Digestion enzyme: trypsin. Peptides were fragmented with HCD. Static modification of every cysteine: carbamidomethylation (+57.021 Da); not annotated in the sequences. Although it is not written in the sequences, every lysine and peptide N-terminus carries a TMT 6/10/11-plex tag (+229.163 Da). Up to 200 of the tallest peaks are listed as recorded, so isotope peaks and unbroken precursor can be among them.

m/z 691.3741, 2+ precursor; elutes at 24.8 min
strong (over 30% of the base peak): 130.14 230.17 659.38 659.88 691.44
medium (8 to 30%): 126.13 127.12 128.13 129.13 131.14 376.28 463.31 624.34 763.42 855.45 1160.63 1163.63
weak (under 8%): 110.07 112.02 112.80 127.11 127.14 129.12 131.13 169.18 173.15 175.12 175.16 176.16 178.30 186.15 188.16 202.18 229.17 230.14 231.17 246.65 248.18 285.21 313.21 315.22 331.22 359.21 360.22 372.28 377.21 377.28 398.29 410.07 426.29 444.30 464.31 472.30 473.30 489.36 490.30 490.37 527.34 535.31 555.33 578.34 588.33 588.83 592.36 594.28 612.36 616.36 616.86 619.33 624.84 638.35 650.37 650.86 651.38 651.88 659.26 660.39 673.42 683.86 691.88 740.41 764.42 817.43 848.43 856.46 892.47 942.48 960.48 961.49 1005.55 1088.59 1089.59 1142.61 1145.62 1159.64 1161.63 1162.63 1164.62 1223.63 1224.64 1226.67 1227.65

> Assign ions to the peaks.
659.38 is precursor-CH4SO++; 130.14 is tag reporter; 230.17 is intact tag; 659.88 is precursor-CH4SO++ iso1; 131.14 is tag reporter; 129.13 is tag reporter; 127.12 is tag reporter; 126.13 is tag reporter; 463.31 is y2+; 128.13 is tag reporter; 376.28 is y1+; 855.45 is b6-CH4SO+; 763.42 is y5+; 555.33 is b3-CH4SO+; 892.47 is y6+; 377.21 is b1+; 1005.55 is y7+; 231.17 is intact tag iso1; 578.34 is y3+; 426.29 is b2-CH4SO+; 377.28 is y1+ iso1; 764.42 is y5+ iso1; 612.36 is b4-CH4SO+; 464.31 is y2+ iso1; 619.33 is b3+; 490.30 is b2+; 942.48 is b7-CH4SO+

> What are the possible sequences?
M[Oxidation]LEGQDSK
Conf.: 99%

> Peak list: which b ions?
b1, b2 and b3.

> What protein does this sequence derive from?
WD repeat-containing protein 37 (WDR37, Q9Y2I8, Homo sapiens), residues 42 to 49 (not unique: other genes encoding it, 1).

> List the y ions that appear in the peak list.
y1, y2, y3, y5, y6 and y7.

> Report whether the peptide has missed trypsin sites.
No, none.